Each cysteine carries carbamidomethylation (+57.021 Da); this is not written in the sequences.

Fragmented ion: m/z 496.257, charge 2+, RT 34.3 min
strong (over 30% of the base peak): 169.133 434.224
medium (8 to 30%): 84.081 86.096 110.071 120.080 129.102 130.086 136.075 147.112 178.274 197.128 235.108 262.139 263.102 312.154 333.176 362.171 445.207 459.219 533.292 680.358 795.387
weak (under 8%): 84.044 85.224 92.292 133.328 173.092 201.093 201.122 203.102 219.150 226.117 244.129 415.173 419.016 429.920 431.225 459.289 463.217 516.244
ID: PVDFVTADK - 99%
Mods: none
Theoretical neutral mass: 990.5022 Da
Share of listed intensity explained: 76%
Bond coverage: 7 of 8
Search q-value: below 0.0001
Protein: Phosphoglycerate kinase 1 (PGK1, P00558)
Location: 283-291
Precursor neutral mass: 990.499 Da
Peak labels:
  84.081 immonium K-NH3
  120.080 immonium F
  129.102 y1-H2O
  130.086 y1-NH3
  147.112 y1
  169.133 a2
  173.092 int. TA
  197.128 b2
  201.122 int. VT
  235.108 int. DF-CO
  244.129 y2-H2O
  262.139 y2
  263.102 int. DF
  312.154 b3
  333.176 y3
  362.171 int. VDF
  431.225 a4
  434.224 y4
  459.219 b4
  463.217 int. DFVT
  533.292 y5
  680.358 y6
  795.387 y7

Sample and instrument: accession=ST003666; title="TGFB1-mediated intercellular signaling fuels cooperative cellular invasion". Sample organism: Homo sapiens. Conditions of this sample: material: conditioned medium; strain: leader subpopulation. The sample was digested using trypsin. Mass spectrometer Thermo Orbitrap Fusion Lumos Tribrid, fragmentation HCD.